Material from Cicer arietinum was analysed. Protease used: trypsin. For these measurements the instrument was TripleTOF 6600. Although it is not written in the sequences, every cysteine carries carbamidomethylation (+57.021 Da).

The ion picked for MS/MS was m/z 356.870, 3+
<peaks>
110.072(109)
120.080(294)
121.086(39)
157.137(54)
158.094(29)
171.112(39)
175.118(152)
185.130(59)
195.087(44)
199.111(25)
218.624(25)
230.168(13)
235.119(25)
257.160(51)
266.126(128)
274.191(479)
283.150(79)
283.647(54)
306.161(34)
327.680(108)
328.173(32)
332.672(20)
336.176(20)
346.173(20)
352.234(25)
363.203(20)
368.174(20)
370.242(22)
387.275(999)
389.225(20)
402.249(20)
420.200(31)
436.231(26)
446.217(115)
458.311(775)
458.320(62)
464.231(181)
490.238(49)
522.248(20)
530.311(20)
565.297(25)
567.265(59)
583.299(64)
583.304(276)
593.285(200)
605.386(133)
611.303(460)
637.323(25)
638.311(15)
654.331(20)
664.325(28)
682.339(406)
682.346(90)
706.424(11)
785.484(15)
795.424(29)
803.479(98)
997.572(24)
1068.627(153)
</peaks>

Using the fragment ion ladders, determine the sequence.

For precursor m/z 356.870 and charge 3+: neutral mass 1067.588 Da.

y fragments, read from the C-terminus, starting with one water and one proton (19.018):
y1 175.118: +156.100 = R
y2 274.191: +99.073 = V
y3 387.275: +113.084 = L/I
y4 458.311: +71.036 = A
y5 605.386: +147.075 = F
y6 706.424: +101.038 = T
y7 803.479: +97.055 = P
y9 997.572: +194.093 = a gap, perhaps G + H, or P + P
Subtracting the last y ion from MH+: 71.02 = A

The b-ion series, read from the N-terminus, with a start of 1.007 (one proton):
b(n) 266.126: +265.119 = a gap, perhaps H + Q
b(n) 464.231: +198.105 = a gap, perhaps P + T
b(n) 611.303: +147.072 = F
b(n) 682.339: +71.036 = A
b(n) 795.424: +113.085 = L/I
Mass difference, last b ion to MH+ minus H2O: 255.16 = a gap, perhaps R + V

The steps fix A<194.093>PTFALVR, where a mass stands for residues that they leave open. Mass does not tell L from I, so L stands for either.

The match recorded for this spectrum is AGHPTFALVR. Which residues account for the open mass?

194.093 Da is GH, whose residues add up to 194.080.
Calculated mass 1067.588 Da; observed 1067.588 Da.

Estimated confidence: 99%
Labelled peaks: 175.118: y1, 274.191: y2, 387.275: y3, 458.311: y4, 605.386: y5, 706.424: y6, 803.479: y7, 402.249: y7²⁺, 997.572: y9, 266.126: b3, 464.231: b5, 611.303: b6, 682.339: b7, 795.424: b8, 158.094: y1-NH3, 257.160: y2-NH3, 370.242: y3-NH3, 785.484: y7-H2O, 446.217: b5-H2O, 593.285: b6-H2O, 664.325: b7-H2O, 332.672: b7-H2O²⁺, 583.304: a6, 157.137: int AL-CO, 185.130: int AL, 199.111: int PT, 110.072: imm H, 120.080: imm F, 121.086: imm F M+1